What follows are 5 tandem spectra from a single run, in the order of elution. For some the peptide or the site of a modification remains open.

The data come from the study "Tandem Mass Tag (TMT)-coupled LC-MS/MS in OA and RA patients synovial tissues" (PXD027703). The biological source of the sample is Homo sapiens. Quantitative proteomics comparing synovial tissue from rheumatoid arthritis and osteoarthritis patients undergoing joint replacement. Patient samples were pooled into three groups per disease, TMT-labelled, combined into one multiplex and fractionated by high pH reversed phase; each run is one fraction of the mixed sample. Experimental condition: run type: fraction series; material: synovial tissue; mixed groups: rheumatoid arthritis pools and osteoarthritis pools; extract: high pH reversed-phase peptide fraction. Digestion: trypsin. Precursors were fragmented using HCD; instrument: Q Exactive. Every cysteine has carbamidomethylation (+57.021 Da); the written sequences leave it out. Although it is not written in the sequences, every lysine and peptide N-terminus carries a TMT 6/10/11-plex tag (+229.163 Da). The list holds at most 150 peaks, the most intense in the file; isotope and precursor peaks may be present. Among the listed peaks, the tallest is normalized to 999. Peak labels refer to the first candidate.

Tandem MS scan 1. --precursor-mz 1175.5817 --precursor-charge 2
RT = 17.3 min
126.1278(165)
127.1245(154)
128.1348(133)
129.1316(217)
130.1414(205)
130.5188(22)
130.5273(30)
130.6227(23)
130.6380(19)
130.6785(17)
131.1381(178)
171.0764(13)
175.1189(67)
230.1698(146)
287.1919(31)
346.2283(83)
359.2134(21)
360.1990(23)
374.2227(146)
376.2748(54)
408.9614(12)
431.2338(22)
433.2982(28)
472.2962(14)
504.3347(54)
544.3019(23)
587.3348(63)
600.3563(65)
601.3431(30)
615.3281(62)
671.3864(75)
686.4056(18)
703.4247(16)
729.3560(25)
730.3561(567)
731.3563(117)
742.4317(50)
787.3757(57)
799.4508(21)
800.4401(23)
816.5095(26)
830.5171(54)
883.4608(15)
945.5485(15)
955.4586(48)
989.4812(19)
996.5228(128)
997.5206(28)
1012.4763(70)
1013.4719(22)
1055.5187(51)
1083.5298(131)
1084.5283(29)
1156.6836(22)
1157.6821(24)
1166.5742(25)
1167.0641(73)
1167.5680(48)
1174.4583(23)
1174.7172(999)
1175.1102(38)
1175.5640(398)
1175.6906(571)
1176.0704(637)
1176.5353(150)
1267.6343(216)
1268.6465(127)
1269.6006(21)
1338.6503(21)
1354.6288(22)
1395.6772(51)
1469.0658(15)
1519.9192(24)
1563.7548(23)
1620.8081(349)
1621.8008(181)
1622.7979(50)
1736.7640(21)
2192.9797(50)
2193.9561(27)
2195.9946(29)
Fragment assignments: reporter (126.1278), reporter (127.1245), reporter (128.1348), reporter (129.1316), reporter (130.1414), reporter (131.1381), int(P(ox)G) (171.0764), y1 (175.1189), intact tag (230.1698), b1 (287.1919), a2 (346.2283), y3 (360.1990), b2 (374.2227), y4 (431.2338), b4 (544.3019), a5 (587.3348), y6 (601.3431), b5 (615.3281), b6 (730.3561), b6 M+1 (731.3563), b7 (787.3757), y9 (883.4608), b9 (955.4586), y10 (996.5228), y10 M+1 (997.5206), b10 (1012.4763), b10 M+1 (1013.4719), b11 (1083.5298), b11 M+1 (1084.5283), p-H2O 2+ (1166.5742), p-NH3 2+ (1167.0641), p-NH3 2+ M+1 (1167.5680), y13 (1267.6343), y13 M+1 (1268.6465), y14 (1338.6503), b14 (1354.6288), y15 (1395.6772), y17 (1563.7548), y18 (1620.8081), y18 M+1 (1621.8008), y18 M+2 (1622.7979)
Rank 1: GSP(ox)GADGPAGAP(ox)GTP(ox)GPQGIAGQR
Confidence: moderate

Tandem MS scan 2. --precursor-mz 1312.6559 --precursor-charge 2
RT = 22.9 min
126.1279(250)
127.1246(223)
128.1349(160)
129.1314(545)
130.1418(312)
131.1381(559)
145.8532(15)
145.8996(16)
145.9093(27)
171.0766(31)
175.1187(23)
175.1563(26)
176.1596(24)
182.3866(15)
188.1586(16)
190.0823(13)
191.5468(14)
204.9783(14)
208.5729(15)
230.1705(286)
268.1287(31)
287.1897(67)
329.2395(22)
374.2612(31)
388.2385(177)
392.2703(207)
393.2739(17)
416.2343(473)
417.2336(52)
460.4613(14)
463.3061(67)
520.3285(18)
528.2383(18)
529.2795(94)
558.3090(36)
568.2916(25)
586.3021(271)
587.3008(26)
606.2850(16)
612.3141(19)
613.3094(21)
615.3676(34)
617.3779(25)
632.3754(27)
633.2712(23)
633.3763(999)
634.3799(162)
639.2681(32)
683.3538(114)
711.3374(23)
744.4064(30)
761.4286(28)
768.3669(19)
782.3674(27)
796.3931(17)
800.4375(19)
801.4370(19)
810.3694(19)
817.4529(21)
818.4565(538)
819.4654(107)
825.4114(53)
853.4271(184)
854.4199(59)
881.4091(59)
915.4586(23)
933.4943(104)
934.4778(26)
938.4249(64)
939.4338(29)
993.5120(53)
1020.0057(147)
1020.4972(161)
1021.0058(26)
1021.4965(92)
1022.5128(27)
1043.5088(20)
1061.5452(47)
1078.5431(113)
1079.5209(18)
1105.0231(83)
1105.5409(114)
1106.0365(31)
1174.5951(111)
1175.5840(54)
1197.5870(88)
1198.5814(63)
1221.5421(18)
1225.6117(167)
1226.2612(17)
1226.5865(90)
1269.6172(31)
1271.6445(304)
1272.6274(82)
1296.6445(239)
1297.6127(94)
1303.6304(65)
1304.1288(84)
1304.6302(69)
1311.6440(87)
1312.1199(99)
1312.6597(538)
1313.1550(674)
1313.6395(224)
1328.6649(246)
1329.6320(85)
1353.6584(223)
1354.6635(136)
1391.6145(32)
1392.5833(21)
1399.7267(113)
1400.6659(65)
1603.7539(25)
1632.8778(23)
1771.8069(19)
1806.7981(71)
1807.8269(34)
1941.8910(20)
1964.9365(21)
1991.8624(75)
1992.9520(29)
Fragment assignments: no assignments
Rank 1: no confident match

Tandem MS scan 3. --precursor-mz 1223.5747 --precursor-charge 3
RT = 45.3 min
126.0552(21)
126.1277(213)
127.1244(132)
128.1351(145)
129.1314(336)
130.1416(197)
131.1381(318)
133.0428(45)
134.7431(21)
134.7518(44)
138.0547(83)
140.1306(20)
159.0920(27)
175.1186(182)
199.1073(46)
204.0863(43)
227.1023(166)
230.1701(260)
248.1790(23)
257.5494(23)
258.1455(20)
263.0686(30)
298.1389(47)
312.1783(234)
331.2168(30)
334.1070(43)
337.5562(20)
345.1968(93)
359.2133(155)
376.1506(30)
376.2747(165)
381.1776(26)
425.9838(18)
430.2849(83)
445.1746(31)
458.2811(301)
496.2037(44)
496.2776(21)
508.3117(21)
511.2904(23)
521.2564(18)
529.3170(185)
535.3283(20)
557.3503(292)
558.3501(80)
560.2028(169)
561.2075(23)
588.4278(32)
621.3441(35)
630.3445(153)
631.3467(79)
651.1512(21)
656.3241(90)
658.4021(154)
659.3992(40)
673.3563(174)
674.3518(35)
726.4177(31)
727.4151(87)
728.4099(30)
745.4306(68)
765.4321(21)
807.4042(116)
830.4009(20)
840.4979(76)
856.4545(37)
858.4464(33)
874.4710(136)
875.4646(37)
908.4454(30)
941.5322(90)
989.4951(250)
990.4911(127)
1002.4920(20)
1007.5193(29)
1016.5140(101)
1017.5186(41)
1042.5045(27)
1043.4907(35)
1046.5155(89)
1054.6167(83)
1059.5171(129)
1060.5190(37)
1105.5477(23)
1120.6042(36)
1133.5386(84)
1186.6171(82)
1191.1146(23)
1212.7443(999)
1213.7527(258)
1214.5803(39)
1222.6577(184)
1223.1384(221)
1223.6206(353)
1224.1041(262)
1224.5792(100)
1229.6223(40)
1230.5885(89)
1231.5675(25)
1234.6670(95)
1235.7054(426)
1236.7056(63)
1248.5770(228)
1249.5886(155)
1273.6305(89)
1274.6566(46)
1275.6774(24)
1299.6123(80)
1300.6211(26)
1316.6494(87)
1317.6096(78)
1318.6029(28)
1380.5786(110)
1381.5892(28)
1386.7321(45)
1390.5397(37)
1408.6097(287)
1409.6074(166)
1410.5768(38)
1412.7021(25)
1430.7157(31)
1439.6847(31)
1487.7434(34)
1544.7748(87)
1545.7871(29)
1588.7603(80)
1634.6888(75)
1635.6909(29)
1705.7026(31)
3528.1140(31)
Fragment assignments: reporter (126.1277), reporter (127.1244), reporter (128.1351), reporter (129.1314), reporter (130.1416), reporter (131.1381), immonium C(cam) (133.0428), y1 (175.1186), intact tag (230.1701), int(LSG) (258.1455), int(PEA) (298.1389), y2 (312.1783), a1 (331.2168), int(AM(ox)D) (334.1070), b1 (359.2133), int(M(ox)DL) (376.1506), a2 (430.2849), int(PEAM(ox)) (445.1746), b2 (458.2811), b3 (557.3503), b3 M+1 (558.3501), int(PEAM(ox)D) (560.2028), int(PEAM(ox)D) M+1 (561.2075), b4 (658.4021), b5-H2O (727.4151), b5 (745.4306), b6-H2O (856.4545), b6 (874.4710), b7 (989.4951), b7 M+1 (990.4911), b8 (1046.5155), b9 (1133.5386), b10 (1248.5770), b10 M+1 (1249.5886), b11 (1408.6097), b11 M+1 (1409.6074), b13 (1634.6888), b13 M+1 (1635.6909)
Rank 1: EVVTSEDGSDCPEAM(ox)DLGTLSGIGTLDGFRHR selected as M+2
Confidence: moderate
Other contenders: EVVTSEDGSDCP(ox)EAMDLGTLSGIGTLDGFRHR selected as M+2 - very weak
Taxon: Homo sapiens

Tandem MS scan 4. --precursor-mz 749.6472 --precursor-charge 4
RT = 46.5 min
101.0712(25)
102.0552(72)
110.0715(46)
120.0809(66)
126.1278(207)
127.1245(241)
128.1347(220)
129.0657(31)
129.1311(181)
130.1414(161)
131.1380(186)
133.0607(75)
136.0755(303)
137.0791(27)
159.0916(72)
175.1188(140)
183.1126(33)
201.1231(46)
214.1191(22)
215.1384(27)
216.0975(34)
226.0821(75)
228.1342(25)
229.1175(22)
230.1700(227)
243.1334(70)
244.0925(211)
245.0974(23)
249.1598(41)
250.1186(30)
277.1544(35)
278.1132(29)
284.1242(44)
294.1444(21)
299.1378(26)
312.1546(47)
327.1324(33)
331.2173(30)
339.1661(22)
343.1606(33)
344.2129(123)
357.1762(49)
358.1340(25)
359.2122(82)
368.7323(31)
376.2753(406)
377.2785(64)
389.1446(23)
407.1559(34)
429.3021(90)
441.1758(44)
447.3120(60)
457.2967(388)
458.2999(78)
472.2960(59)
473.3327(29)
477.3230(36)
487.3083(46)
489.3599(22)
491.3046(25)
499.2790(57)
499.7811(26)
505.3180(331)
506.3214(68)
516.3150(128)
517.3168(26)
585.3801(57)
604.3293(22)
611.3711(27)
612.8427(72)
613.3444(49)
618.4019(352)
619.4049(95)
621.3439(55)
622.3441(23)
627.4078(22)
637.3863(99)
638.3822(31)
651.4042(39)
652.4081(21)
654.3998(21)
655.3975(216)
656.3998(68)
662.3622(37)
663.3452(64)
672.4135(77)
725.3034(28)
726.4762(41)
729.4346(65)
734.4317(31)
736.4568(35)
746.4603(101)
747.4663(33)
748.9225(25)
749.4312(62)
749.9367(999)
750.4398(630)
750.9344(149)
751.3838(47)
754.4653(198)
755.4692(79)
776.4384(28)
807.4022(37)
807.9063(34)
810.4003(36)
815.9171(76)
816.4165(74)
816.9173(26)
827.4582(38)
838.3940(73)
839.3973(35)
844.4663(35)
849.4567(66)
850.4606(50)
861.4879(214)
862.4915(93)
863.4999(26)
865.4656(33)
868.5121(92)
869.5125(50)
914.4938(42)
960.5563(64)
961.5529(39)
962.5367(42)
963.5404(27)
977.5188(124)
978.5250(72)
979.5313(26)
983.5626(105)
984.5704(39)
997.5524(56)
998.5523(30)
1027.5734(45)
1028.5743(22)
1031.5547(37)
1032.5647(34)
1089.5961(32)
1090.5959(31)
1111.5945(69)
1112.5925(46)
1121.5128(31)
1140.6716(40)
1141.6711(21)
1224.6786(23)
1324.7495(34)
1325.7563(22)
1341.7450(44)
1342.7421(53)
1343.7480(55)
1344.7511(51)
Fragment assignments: immonium Q (101.0712), immonium E (102.0552), reporter (126.1278), reporter (127.1245), reporter (128.1347), reporter (129.1311), reporter (130.1414), reporter (131.1380), immonium Y (136.0755), immonium Y M+1 (137.0791), int(TV-H2O) (183.1126), int(TV) (201.1231), int(VN) (214.1191), int(LE-CO) (215.1384), int(NE-CO) (216.0975), int(NE-H2O) (226.0821), int(NL) (228.1342), int(EV) (229.1175), intact tag (230.1700), int(LE) (243.1334), int(NE) (244.0925), int(NE) M+1 (245.0974), int(YL-CO) (249.1598), int(NY-CO) (250.1186), int(YL) (277.1544), int(NY) (278.1132), int(YY-CO) (299.1378), int(YY) (327.1324), int(ENL-H2O) (339.1661), int(VNE) (343.1606), b1 (344.2129), int(ENL) (357.1762), int(NEN) (358.1340), y1 (376.2753), y1 M+1 (377.2785), int(ENY-H2O) (389.1446), int(ENY) (407.1559), a2 (429.3021), int(NYY) (441.1758), b2 (457.2967), b2 M+1 (458.2999), y2-H2O (487.3083), y2 (505.3180), y2 M+1 (506.3214), y3 (618.4019), y3 M+1 (619.4049), b4-H2O (637.3863), b4 (655.3975), b4 M+1 (656.3998), y4-NH3 (729.4346), b5-H2O (736.4568), y4 (746.4603), y4 M+1 (747.4663), b5 (754.4653), b5 M+1 (755.4692), y5-NH3 (844.4663), y5 (861.4879), y5 M+1 (862.4915), y5 M+2 (863.4999), b6 (868.5121), b6 M+1 (869.5125), y6 (960.5563), y6 M+1 (961.5529), b7 (997.5524), b7 M+1 (998.5523), y7 (1089.5961), y7 M+1 (1090.5959), b8 (1111.5945), b8 M+1 (1112.5925), b9 (1224.6786)
Rank 1: NIPTVNENLENYYLEVN(deam)QLEK
Confidence: very strong
Molecular formula: C128[13C]8H213N29[15N]2O44 | Taxon: Homo sapiens

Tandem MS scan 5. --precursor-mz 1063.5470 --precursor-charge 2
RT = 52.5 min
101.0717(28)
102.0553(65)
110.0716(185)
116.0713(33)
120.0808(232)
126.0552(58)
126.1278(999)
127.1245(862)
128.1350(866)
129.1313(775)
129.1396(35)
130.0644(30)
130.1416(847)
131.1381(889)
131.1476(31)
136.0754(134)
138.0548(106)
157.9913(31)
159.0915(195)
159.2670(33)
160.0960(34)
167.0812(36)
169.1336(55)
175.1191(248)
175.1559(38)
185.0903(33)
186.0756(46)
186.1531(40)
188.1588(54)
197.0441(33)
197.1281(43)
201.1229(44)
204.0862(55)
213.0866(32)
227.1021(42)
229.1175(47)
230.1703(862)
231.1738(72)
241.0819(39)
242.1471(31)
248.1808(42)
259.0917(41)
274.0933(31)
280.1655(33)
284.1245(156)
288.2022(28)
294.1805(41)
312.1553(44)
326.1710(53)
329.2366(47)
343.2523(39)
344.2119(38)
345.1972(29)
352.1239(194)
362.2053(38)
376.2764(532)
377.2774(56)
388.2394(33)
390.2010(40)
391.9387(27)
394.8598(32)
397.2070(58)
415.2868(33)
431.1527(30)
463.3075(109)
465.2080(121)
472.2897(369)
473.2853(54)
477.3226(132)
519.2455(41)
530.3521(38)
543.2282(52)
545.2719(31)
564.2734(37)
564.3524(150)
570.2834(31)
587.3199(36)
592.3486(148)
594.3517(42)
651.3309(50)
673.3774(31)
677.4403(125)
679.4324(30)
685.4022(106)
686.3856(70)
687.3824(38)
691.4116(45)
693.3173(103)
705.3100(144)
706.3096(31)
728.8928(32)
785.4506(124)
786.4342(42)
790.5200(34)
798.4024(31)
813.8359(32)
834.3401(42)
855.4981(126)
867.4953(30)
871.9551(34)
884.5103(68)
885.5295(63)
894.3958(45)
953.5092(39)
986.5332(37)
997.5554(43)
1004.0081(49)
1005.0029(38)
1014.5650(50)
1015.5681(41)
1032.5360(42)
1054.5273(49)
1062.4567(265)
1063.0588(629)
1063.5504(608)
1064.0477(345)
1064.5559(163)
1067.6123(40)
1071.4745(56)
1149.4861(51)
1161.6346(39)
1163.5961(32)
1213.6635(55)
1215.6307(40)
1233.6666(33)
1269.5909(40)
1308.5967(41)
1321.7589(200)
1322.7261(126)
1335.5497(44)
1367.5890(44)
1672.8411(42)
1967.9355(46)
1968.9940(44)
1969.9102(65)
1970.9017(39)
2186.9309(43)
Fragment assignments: immonium E (102.0553), reporter (126.1278), reporter (127.1245), reporter (128.1350), reporter (129.1313), reporter (129.1396), reporter (130.1416), reporter (131.1381), reporter (131.1476), immonium W (159.0915), immonium W M+1 (160.0960), intact tag (230.1703), intact tag M+1 (231.1738), a1 (362.2053), y1 (376.2764), y1 M+1 (377.2774), b1 (390.2010), y2 (477.3226), b2 (519.2455), y3 (564.3524), y4 (677.4403), b4 (705.3100), b4 M+1 (706.3096), y5 (790.5200), b5 (834.3401), p-NH3 2+ (1054.5273), b8 (1149.4861), y8-NH3 (1161.6346), b9 (1335.5497)
Rank 1: CEADELDSWLLSTK selected as M+1
Confidence: very strong
Molecular formula: C87[13C]8H151N19[15N]2O31S | Taxon: Homo sapiens